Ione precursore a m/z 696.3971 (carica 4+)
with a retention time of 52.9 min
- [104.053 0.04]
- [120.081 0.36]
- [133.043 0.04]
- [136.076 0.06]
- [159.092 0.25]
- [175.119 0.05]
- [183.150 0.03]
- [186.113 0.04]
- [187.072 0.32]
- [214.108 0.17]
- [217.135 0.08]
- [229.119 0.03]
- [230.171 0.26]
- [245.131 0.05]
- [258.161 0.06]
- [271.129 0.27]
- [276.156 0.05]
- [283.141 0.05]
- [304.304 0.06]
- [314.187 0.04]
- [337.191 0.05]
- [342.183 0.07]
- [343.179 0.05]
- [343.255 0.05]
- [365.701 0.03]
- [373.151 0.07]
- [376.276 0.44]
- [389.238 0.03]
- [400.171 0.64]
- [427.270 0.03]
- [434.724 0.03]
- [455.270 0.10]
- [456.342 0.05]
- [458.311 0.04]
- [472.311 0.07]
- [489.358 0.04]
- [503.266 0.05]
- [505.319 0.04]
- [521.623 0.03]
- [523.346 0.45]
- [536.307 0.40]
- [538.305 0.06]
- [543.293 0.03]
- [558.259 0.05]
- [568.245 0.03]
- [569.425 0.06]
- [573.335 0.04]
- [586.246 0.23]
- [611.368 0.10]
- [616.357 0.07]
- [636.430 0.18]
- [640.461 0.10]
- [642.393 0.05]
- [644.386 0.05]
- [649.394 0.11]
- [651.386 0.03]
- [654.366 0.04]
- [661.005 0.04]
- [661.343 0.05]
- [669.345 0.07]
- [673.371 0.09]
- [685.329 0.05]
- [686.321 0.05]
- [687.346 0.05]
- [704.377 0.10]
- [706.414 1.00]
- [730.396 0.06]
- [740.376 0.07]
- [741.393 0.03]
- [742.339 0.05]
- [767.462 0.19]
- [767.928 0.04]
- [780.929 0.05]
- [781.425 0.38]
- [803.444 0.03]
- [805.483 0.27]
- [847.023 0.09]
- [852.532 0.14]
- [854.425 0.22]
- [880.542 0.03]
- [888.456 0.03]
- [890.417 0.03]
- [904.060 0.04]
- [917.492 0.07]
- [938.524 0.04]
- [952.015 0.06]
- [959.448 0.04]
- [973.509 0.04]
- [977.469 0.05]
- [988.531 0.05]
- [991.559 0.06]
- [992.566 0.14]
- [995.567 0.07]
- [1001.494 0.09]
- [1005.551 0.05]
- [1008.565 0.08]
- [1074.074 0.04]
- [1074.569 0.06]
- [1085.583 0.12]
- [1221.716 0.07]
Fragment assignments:
y1	376.28
y2	523.35
y3	636.43
y4	767.46
y5	880.54
y8	1221.72
y8^2	611.37
y10^2	847.02
b3	503.27
b4	616.36
b5	673.37
b6	730.40
b7	890.42
b8	977.47
b11^2	781.43
b14^2	952.02
b15^2	1008.57
b16^2	1074.07
b8-18	959.45
PPF internal	342.18
imm. M	104.05
imm. F	120.08
imm. C(cam)	133.04
intact tag	230.17
b16^2 M+1	1074.57
Candidate: (+229.16)-DASLGGC(+57.02)SLNK(+229.16)PPFLMLFK(+229.16)
How sure: confident
PTMs: a TMT 6/10/11-plex tag on the N-terminus, carbamidomethylation on C7, a TMT 6/10/11-plex tag on K11 and a TMT 6/10/11-plex tag on K19 | Monoisotopic mass: 2781.5530 Da | Precursor mass error: +2.3 ppm | Share of listed intensity explained: 31% | Taxon: Rattus norvegicus | Measured neutral mass: 2781.559 Da

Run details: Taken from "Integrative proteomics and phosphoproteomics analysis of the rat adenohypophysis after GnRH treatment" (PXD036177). This one is from Rattus norvegicus. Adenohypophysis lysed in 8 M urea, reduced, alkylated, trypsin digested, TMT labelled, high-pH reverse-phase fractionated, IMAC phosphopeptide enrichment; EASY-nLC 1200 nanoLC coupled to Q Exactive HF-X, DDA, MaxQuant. Sample details: material: adenohypophysis; multiplexed conditions: negative control and GnRH (gonadorelin) treated. Digestion: trypsin. The experiment used HCD for fragmentation.